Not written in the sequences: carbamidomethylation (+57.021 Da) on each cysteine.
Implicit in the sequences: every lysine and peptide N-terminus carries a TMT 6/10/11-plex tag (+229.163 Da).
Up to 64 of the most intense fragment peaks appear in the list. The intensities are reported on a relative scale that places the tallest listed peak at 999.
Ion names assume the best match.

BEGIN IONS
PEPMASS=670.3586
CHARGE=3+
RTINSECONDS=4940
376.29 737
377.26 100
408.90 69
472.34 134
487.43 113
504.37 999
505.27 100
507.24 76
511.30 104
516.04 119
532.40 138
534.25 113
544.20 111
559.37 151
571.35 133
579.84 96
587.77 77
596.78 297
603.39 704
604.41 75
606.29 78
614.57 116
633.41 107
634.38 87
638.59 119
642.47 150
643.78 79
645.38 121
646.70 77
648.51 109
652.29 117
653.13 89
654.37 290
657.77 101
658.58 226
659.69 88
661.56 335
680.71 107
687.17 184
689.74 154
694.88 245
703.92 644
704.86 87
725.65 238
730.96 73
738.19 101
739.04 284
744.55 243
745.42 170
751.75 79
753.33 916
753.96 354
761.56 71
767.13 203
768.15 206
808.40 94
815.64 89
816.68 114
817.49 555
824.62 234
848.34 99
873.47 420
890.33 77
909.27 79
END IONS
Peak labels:
y1: 376.29
y1 M+1: 377.26
b2: 472.34
y2: 504.37
y2 M+1: 505.27
b7++: 532.40
b3: 559.37
b8-H2O++: 587.77
b8++: 596.78
y3: 603.39
y3 M+1: 604.41
b9++: 654.37
b10++: 703.92
b11++: 753.33
y5: 817.49
b6: 873.47
Hits:
* EISDAQW(kyn)EDVVQK (prob. 90%)
Mass error: +1.0 ppm
Taxon: Homo sapiens
Observed mass: 2008.054 Da
Order taken from the database: E1-I2, D4-Q6

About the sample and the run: Derived from Homo sapiens. The peptides result from digestion with trypsin. The instrument in this experiment was Orbitrap Fusion Lumos; ions were fragmented by CID. Low-resolution MS/MS; allow 0.5 m/z on fragment masses.